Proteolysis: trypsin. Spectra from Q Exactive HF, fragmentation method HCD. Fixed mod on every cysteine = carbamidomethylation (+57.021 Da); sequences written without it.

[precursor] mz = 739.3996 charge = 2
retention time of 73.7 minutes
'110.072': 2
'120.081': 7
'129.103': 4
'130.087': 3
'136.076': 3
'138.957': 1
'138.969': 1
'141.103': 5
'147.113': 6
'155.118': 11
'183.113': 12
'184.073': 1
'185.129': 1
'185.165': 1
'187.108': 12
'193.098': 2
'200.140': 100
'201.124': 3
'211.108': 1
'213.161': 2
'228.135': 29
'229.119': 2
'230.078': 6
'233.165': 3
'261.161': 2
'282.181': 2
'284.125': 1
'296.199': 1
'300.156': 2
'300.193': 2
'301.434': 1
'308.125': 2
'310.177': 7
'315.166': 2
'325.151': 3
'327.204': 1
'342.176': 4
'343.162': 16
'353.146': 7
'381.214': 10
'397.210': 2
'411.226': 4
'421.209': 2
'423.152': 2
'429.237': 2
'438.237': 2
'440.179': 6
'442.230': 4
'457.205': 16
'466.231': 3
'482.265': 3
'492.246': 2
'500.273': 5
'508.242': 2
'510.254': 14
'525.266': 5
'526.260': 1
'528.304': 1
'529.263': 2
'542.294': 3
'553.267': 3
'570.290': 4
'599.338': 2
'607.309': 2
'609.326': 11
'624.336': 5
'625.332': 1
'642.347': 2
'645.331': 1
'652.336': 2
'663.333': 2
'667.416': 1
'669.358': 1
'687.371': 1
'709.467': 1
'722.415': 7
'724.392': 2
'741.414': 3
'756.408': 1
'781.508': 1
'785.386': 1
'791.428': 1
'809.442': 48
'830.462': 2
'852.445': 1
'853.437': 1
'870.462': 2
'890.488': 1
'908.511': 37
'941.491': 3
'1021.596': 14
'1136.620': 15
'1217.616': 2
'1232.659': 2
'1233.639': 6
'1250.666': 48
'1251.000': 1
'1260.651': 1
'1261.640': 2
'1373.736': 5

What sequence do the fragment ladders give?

With m/z 739.3996 and charge 2+, the precursor has a neutral mass of 1476.785 Da.

Stepping through the y ions from the C-terminus, beginning from water plus a proton (19.018):
y1 147.113: +128.095 = K
y2 310.177: +163.064 = Y
y3 381.214: +71.037 = A
y4 510.254: +129.040 = E
y5 609.326: +99.072 = V
y6 722.415: +113.089 = L/I
y7 809.442: +87.027 = S
y8 908.511: +99.069 = V
y9 1021.596: +113.085 = L/I
y10 1136.620: +115.024 = D
y11 1250.666: +114.046 = N
Step from the final y ion to the whole peptide (MH+): 227.13 = possibly A + R, or L/I + N, or Q + V

In the b series, reading runs from the N-terminus and begins at a proton (1.007):
b2 228.135: +227.128 = possibly A + R, or L/I + N, or Q + V
b3 342.176: +114.041 = N
b4 457.205: +115.029 = D
b5 570.290: +113.085 = L/I
b6 669.358: +99.068 = V

What the steps support is <gap 227.128>NDLVSLVEAYK; they leave the rest open. Read L as L or I.

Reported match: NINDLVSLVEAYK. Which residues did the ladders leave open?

227.128 Da is NI, whose residues add up to 227.127.
The whole peptide comes to 1476.782 Da, against 1476.785 measured.

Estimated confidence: firm
Assigned peaks: 129.103 y1-H2O; 130.087 y1-NH3; 136.076 immonium Y; 147.113 y1; 183.113 SL-H2O internal; 185.165 LV-CO internal; 187.108 VS internal; 200.140 a2; 201.124 SL internal; 211.108 b2-NH3; 213.161 LV internal; 228.135 b2; 229.119 DL internal; 230.078 ND internal; 282.181 LVS-H2O internal; 300.156 VEA internal; 300.193 LVS internal; 310.177 y2; 325.151 b3-NH3; 342.176 b3; 343.162 IND internal; 381.214 y3; 429.237 SLVE internal; 440.179 b4-NH3; 442.230 NDLV internal; 457.205 b4; 492.246 y4-H2O; 510.254 y4; 542.294 a5; 553.267 b5-NH3; 570.290 b5; 609.326 y5; 652.336 b6-NH3; 669.358 b6; 722.415 y6; 791.428 y7-H2O; 809.442 y7; 852.445 b8-NH3; 908.511 y8; 1021.596 y9; 1136.620 y10; 1232.659 y11-H2O; 1233.639 y11-NH3; 1250.666 y11